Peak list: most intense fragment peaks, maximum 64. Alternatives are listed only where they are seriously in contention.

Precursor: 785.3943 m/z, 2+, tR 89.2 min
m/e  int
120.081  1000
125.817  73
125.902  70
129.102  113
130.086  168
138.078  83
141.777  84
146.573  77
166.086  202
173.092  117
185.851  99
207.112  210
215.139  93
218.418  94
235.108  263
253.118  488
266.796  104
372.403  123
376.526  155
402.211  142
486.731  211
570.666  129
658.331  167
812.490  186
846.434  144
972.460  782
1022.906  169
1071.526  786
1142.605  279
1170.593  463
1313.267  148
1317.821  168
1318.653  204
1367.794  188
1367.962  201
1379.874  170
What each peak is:
y(1)+ +F 166.086
y(2)+ +S 253.118
b(6)+ 658.331
b(9)+ +QAD 972.460
b(9)++ 486.731
b(10)+ +V 1071.526
b(11)+ +V 1170.593
y(2)-H2O+ 235.108
a(11)+ 1142.605
immonium F 120.081
Ranked matches:
#1 GRELMAQADVVFSF	0.90
Modifications: none
Formula: C70H108N18O21S
Calculated mass: 1568.7657 Da
Precursor error: +5.3 ppm
Explained intensity: 57%
Bonds covered: 6 of 13
Source protein: Sulfurtransferase TusC (THSYN_22530, A0A2K8UCY9)
Protein positions: 123-136
Protein's organism: Candidatus Thiodictyon
Measured neutral mass: 1568.774 Da
Order not fixed by the main ion series: G1-A6, Q7-D9

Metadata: Species sampled: Candidatus Thiodictyon syntrophicum str. Cad16. Conditions of this sample: strain: Cad16T; genome: GCA_002813775.1; material: cells from in situ dialysis bag culture; medium: autotrophic Pfennig's medium II; setting: Lake Cadagno chemocline, in situ. The proteins underwent trypsin digestion. Fragmentation by HCD; spectra measured on Q Exactive.